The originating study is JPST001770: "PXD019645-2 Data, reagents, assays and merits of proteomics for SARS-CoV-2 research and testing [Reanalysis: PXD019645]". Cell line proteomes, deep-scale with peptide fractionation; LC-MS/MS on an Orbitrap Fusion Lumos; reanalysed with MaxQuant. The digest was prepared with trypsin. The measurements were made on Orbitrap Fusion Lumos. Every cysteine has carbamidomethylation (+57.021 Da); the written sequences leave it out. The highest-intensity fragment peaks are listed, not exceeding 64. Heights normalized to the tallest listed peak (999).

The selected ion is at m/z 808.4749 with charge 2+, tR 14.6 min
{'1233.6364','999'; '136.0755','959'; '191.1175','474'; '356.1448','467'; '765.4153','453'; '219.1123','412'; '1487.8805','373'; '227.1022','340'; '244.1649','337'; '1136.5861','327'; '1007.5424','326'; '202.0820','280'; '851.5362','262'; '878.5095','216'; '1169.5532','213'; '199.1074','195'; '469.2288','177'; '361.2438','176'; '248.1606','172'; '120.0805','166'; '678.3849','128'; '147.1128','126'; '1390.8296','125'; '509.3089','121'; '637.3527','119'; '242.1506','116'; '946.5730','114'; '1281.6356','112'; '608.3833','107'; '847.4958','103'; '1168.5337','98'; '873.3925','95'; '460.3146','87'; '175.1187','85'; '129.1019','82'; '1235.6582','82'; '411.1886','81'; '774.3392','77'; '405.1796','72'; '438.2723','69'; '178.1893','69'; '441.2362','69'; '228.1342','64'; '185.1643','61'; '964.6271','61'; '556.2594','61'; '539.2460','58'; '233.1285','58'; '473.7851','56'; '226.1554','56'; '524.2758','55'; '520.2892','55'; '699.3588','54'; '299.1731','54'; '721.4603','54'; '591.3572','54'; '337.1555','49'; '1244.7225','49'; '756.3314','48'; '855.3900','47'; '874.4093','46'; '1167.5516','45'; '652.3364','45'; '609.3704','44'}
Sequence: AGPPSEILPLVQAVPK
Reliability: high, 90%
Modifications: none; Monoisotopic mass: 1614.9345 Da; Share of listed intensity explained: 19%; Measured neutral mass: 1614.935 Da
Peak labels: 129.1019 y1-H2O, 147.1128 y1, 226.1554 y2-H2O, 244.1649 y2, 539.2460 b6, 652.3364 b7, 765.4153 b8, 851.5362 y8, 964.6271 y9, 1390.8296 y13, 1487.8805 y14